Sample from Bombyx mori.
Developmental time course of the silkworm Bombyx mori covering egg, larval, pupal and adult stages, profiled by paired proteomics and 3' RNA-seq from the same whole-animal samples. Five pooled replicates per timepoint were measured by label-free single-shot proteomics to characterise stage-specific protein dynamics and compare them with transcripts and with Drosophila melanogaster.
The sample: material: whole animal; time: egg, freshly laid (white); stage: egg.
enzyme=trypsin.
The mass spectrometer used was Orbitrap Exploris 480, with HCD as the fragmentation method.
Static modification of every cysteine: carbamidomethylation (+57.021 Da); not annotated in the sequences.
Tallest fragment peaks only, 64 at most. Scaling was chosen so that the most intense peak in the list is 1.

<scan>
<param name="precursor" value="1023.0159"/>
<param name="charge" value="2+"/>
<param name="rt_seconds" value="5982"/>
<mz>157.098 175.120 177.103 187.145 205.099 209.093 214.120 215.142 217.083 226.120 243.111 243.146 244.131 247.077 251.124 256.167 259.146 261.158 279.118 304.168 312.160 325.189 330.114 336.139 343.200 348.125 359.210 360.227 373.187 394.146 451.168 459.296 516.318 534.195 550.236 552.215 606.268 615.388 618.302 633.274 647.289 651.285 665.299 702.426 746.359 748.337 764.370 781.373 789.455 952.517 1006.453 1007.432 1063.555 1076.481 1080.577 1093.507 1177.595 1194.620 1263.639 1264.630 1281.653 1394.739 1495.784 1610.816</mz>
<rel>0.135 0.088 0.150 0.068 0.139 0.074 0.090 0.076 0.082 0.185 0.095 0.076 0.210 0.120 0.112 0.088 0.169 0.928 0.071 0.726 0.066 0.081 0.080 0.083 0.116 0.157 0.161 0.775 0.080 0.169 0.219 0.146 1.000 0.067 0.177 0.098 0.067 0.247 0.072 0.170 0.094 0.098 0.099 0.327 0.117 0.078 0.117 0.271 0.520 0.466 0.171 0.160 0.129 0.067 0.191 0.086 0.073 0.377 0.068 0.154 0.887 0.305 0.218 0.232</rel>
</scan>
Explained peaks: y2+ +NK 261.158, y3+ +V 360.227, y4+ +V 459.296, y5+ +G 516.318, y6+ +V 615.388, y7+ +S 702.426, y8+ +S 789.455, y9+ +Y 952.517, y10+ +Q 1080.577, y11+ +N 1194.620, y12+ +S 1281.653, y13+ +L 1394.739, y14+ +T 1495.784, y15+ +D 1610.816, b2+ +VG 157.098, b3+ +F 304.168, b5+ +MD 550.236, b6+ +T 651.285, b7+ +L 764.370, b10+ +SNQ 1093.507, y2-H2O+ 243.146, y2-NH3+ 244.131, y3-NH3+ 343.200, y10-NH3+ 1063.555, y11-NH3+ 1177.595, y12-H2O+ 1263.639, y12-NH3+ 1264.630, b6-H2O+ 633.274, b7-H2O+ 746.359, b10-NH3+ 1076.481, int. GF-CO 177.103, int. TL-CO 187.145, int. GF 205.099, int. VN 214.120, int. TL 215.142, int. DT 217.083, int. NQ 243.111, int. MD 247.077, int. FM-CO 251.124, int. VGV 256.167, int. FM 279.118, int. MDT-H2O 330.114, int. GFM 336.139, int. MDT 348.125, int. FMD 394.146, int. GFMD 451.168
Best hit: VGFMDTLSNQYSSVGVVNK
P(correct): 0.90
Mods: none | Chemical formula: C89H141N23O30S | Error: +11.6 ppm | Intensity explained: 84% | Precursor neutral mass: 2044.017 Da